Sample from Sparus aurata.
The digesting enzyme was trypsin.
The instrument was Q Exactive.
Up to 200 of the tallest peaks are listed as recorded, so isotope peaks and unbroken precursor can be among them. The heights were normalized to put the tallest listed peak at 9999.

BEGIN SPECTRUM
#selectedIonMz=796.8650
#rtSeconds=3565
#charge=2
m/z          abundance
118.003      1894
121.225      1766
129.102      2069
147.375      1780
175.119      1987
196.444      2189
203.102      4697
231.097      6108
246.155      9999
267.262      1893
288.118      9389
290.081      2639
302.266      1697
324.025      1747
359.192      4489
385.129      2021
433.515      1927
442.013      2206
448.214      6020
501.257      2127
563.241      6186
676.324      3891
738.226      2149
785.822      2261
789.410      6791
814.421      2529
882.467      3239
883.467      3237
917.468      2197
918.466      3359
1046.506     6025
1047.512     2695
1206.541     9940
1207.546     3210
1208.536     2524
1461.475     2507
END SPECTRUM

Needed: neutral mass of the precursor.
1591.715 Da, from (m/z − 1.00728) × 2.

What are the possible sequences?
{"TEGVC[+57.0215]EQLIDSDAR": "99%"}

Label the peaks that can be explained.
y1 175.119 | y2 246.155 | y4 448.214 | y5 563.241 | y6 676.324 | y7 789.410 | y8 917.468 | y9 1046.506 | y10 1206.541 | b2 231.097 | b3 288.118 | a2 203.102 | int. C[+57.0215]E 290.081 | y9 isotope 1047.512 | y10 isotope 1207.546

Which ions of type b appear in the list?
b2 and b3.

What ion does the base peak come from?
The peak at m/z 246.155 is y2: the last 2 residues (AR), charge 1+.

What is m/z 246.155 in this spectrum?
Ion y2 is the peak at m/z 246.155: the last 2 residues (AR), charge 1+.

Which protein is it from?
Annexin (ANXA1, A0A671W6F6), residues 215 to 228; it is shared, with other genes numbering 1.